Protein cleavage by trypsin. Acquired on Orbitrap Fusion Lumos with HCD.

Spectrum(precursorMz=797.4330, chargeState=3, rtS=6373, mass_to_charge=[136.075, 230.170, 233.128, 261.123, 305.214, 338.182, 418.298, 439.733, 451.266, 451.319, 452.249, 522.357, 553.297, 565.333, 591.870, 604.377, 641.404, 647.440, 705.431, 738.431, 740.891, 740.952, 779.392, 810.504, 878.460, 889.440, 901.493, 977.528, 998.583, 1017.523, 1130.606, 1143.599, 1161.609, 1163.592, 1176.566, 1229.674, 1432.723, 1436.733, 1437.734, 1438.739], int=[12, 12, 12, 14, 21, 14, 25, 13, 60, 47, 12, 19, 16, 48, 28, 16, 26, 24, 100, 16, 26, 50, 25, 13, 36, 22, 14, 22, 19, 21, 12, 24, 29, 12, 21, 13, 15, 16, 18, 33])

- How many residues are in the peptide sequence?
  Peptide length = 15 residues.

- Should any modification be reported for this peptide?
  Yes, the peptide has a TMTpro tag on the N-terminus, oxidation on M1 and a TMTpro tag on K15.

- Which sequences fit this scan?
  (tmtpro)-M(ox)LPPEELVPYYTDAK(tmtpro)
Match confidence: almost certain
Runners-up: none close

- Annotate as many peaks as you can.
  451.319 = y1 +K(tmtpro); 522.357 = y2 +A; 738.431 = y4 +TD; 901.493 = y5 +Y; 1161.609 = y7 +PY; 452.249 = b1 +(tmtpro)-M(ox); 565.333 = b2 +L; 1017.523 = b6; 1130.606 = b7 +L; 1229.674 = b8 +V; 1143.599 = y7-H2O; 136.075 = immonium Y; 305.214 = intact tag

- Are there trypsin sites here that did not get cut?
  No site was missed.